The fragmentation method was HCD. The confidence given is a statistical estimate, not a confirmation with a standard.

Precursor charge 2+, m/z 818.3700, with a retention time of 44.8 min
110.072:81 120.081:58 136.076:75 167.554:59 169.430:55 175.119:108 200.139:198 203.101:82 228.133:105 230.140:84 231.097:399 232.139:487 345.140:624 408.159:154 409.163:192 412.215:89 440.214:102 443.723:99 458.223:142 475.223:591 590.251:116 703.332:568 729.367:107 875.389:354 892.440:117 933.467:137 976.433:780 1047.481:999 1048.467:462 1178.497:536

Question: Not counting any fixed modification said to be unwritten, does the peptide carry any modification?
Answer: No, there is none to report.

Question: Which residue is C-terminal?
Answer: R (arginine).

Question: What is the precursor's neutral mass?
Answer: Subtract 1.00728 from the m/z and multiply the result by 2: 1634.725 Da.

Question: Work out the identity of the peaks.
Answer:
m/z 1047.481: y10
m/z 976.433: y9
m/z 345.140: b3
m/z 475.223: y4
m/z 703.332: y6
m/z 1178.497: y11
m/z 232.139: y2
m/z 231.097: b2
m/z 875.389: y8
m/z 200.139: NL-CO internal
m/z 458.223: b4
m/z 590.251: y5
m/z 175.119: y1
m/z 228.133: NL internal
m/z 440.214: b4-H2O
m/z 203.101: a2

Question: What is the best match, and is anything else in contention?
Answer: TENLMATGDLDQDGR [99%]

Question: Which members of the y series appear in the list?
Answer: y1, y2, y4, y5, y6, y8, y9, y10 and y11.

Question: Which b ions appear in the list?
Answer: b2, b3 and b4.

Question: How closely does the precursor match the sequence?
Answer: Error +3.0 ppm vs. calculated m/z 818.3676.

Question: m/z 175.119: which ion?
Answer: m/z 175.119 represents y1, namely the last residue (R), charge 1+.